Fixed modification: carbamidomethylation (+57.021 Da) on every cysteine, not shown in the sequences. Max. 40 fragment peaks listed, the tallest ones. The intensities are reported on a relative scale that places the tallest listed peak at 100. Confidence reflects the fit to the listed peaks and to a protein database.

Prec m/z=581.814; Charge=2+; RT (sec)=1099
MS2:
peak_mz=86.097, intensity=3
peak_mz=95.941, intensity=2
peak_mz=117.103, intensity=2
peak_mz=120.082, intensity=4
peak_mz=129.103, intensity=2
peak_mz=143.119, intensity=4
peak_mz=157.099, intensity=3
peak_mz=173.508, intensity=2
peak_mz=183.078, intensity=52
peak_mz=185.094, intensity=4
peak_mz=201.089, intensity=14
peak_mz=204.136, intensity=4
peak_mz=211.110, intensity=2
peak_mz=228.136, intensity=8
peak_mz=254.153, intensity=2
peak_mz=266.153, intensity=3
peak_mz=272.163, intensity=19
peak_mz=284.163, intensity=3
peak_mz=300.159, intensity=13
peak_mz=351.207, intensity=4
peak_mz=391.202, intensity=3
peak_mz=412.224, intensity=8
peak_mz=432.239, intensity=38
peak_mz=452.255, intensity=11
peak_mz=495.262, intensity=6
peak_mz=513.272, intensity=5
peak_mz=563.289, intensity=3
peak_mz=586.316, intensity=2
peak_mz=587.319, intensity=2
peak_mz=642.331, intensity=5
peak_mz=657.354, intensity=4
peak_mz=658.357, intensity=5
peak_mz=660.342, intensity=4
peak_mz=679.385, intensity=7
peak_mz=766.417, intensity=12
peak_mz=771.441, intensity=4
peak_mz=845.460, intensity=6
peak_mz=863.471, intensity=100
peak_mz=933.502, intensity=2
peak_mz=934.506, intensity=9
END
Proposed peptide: (ac)-SAVPSVQTFGK
Match probability: 0.99
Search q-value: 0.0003
Organism: Saccharomyces cerevisiae
Residues the ladder does not order: S1-A2, V6-Q7, G10-K11
Identified fragments: Imm-F = 120.082, y(1)-H2O = 129.103, PS-CO internal = 157.099, b(2)-H2O = 183.078, PS internal = 185.094, b(2) = 201.089, y(2) = 204.136, VQ internal = 228.136, VPS-H2O internal = 266.153, a(3) = 272.163, VPS internal = 284.163, b(3) = 300.159, y(3) = 351.207, PSVQ internal = 412.224, y(8)²⁺ = 432.239, y(4) = 452.255, PSVQT internal = 513.272, y(5)-NH3 = 563.289, PSVQTF internal = 660.342, y(6) = 679.385, y(7) = 766.417, y(8)-H2O = 845.460, y(8) = 863.471

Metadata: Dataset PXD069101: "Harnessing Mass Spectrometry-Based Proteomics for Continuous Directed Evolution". Sample species: Saccharomyces cerevisiae. Proteins were proteolysed with trypsin. Note that fragmentation was by HCD.